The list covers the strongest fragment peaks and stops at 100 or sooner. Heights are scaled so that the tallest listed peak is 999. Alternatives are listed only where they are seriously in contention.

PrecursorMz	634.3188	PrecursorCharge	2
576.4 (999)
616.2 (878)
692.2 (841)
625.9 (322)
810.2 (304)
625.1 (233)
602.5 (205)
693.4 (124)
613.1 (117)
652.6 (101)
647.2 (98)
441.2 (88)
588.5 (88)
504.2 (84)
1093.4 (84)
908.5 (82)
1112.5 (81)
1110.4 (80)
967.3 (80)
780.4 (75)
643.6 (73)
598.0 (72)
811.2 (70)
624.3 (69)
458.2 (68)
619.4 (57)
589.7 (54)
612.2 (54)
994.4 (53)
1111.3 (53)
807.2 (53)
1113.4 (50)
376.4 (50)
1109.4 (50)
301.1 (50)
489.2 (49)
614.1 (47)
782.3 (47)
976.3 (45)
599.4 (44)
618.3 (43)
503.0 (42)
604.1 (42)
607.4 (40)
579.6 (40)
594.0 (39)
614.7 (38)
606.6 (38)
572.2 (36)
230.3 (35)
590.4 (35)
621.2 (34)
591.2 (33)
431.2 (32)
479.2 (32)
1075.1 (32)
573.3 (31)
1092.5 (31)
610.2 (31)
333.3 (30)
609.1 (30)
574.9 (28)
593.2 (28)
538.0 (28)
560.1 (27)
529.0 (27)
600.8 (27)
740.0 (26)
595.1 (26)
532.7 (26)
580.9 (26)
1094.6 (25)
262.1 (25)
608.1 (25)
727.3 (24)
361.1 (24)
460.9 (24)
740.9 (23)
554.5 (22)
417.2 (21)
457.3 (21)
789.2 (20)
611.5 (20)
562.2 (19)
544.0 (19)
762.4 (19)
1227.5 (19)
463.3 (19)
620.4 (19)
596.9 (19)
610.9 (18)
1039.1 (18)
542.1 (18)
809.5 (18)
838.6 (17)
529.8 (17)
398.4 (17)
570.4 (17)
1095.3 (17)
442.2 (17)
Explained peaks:
ion	m/z
y3+ +SVR	361.1
y4+ +P	458.2
y5+ +Y	621.2
y6+ +A	692.2
y8+ +C(+57.02)D	967.3
b1+ +(+229.16)-A	301.1
b4+ +C(+57.02)DA	647.2
b5+ +Y	810.2
b7+ +PS	994.4
b8+ +V	1093.4
y4-NH3+	441.2
y7-H2O+	789.2
b7-H2O+	976.3
precursor-H2O++	625.1
y4-NH3+ 13C	442.2
b5+ 13C	811.2
b8+ 13C	1094.6
Putative IDs: {"(+229.16)-AC(+57.02)DAYPSVR": 0.99}
Modifications: a TMT 6/10/11-plex tag on the N-terminus and carbamidomethylation on C2
Formula: C51[13C]4H87N14[15N]O17S
Taxon: Saccharomyces cerevisiae
Measured neutral mass: 1266.623 Da

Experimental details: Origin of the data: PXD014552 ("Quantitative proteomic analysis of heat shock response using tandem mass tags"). In terms of species, the sample is from Saccharomyces cerevisiae. Experimental condition: run type: fraction series; method: TMT 2-plex, multinotch SPS-MS3, Orbitrap Fusion; fraction: fraction 10. The fragment scans are low resolution (about ±0.5 m/z).